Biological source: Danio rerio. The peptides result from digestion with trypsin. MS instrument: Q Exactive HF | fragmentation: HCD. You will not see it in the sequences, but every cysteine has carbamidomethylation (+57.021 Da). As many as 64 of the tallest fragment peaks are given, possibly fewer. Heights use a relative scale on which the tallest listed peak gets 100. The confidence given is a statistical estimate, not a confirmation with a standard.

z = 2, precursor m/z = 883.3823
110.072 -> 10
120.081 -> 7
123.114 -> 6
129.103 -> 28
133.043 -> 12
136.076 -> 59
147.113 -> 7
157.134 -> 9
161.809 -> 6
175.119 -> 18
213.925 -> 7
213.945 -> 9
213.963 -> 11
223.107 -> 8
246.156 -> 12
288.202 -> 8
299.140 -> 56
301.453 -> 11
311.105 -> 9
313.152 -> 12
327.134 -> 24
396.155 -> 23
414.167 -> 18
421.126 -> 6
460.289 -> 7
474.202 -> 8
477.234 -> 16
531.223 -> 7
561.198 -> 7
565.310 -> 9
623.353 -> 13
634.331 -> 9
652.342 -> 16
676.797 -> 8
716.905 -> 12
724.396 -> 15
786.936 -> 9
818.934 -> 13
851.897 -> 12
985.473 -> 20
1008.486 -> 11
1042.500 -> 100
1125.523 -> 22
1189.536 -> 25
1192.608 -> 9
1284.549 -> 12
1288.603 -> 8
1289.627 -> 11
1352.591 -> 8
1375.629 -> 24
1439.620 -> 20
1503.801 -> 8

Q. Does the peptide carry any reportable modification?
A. Yes, the following: oxidation on M5.

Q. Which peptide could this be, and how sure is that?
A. YYSYM(ox)GTCTYTLAR
Assignment confidence: 0.99

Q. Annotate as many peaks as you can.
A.
Imm-C(cam) 133.043
Imm-Y 136.076
y1 175.119
y2 246.156
a2 299.140
internal YM(ox) 311.105
b2 327.134
b3-H2O 396.155
b3 414.167
y4 460.289
internal YSYM(ox) 561.198
y5 623.353
y11++ 676.797
y6 724.396
y8 985.473
y9 1042.500
y10 1189.536
y11-CH4SO 1288.603
y11 1352.591
y12-CH4SO 1375.629
y12 1439.620

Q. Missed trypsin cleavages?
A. Zero.

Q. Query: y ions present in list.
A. y1, y2, y4, y5, y6, y8, y9, y10, y11 and y12.

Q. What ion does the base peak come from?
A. m/z 1042.500: y9, the last 9 residues (GTCTYTLAR), charge 1+.